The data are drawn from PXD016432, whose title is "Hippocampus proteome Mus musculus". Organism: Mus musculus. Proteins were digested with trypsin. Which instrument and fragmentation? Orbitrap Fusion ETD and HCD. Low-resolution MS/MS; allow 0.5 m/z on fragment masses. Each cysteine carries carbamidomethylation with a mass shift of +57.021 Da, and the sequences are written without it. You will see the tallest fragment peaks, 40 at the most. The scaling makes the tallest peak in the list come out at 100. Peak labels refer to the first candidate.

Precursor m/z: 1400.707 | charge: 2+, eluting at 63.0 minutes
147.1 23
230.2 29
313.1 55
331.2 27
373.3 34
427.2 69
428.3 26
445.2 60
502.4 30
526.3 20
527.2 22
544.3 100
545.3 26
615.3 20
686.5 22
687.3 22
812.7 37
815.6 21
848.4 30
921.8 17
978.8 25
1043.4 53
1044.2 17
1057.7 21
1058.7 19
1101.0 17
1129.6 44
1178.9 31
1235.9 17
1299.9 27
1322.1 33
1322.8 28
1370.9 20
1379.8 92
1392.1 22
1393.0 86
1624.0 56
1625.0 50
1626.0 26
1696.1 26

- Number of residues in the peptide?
  Residue count: 26.

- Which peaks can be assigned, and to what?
  544.3 b5, 427.2 b4-H2O, 445.2 b4, 1624.0 y14, 313.1 b3-H2O, 1043.4 y19++, 1625.0 y14 isotope, 812.7 y14++, 373.3 y3, 1322.1 y25++, 1178.9 y22++, 502.4 y4, 848.4 y15++, 230.2 b2, 331.2 b3, 1299.9 y11, 545.3 b5 isotope, 978.8 y18++, 147.1 y1, 686.5 y6, 527.2 b5-NH3, 815.6 y7, 1057.7 y9, 615.3 y5, 526.3 b5-H2O, 1235.9 y23++, 1101.0 y20++, 921.8 y16++

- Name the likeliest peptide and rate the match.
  {"(carb)-DATNVGDEGGFAPNILENKEALELLK": "85%"}

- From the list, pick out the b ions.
  b2, b3, b4 and b5.

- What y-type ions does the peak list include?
  y1, y3, y4, y5, y6, y7, y9, y11, y14, y15, y16, y18, y19, y20, y22, y23 and y25.

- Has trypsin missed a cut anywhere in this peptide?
  1 left uncut: after K19.

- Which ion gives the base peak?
  At m/z 544.3: b5, corresponding to the first 5 residues (DATNV), charge 1+.